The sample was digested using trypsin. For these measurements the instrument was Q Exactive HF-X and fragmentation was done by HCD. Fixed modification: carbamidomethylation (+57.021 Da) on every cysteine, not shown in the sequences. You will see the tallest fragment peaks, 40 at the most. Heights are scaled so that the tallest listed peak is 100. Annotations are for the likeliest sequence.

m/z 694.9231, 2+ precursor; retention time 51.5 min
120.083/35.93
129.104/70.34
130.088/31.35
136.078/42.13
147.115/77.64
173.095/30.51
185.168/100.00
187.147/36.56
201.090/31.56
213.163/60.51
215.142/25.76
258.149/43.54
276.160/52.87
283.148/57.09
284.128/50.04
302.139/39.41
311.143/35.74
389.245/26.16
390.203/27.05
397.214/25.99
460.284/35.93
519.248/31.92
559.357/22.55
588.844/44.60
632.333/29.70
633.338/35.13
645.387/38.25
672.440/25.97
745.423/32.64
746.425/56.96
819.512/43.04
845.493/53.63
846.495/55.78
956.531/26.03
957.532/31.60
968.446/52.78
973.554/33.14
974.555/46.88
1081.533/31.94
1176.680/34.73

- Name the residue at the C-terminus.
  Lysine, i.e. K.

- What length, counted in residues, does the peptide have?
  Residues: 12.

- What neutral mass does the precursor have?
  1387.832 Da, which is the difference m/z − 1.00728 multiplied by 2.

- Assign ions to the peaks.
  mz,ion
147.115,y(1) +K
276.160,y(2) +E
389.245,y(3) +L
460.284,y(4) +A
559.357,y(5) +V
672.440,y(6) +L
819.512,y(7) +F
1176.680,y(10) +NDK
588.844,y(10)++
645.387,y(11)++ +L
213.163,b(2) +VL
129.104,y(1)-H2O
130.088,y(1)-NH3
258.149,y(2)-H2O
185.168,a(2)
120.083,immonium F

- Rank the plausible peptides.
  VLNDKFLVALEK, 99%
Likely co-fragmented peptide: EATLQVLIENEK/2 at m/z 693.89, with b(2) 201.090, b(3) 302.139, y(3) 390.203, y(4) 519.248, y(5) 632.333, y(6) 745.423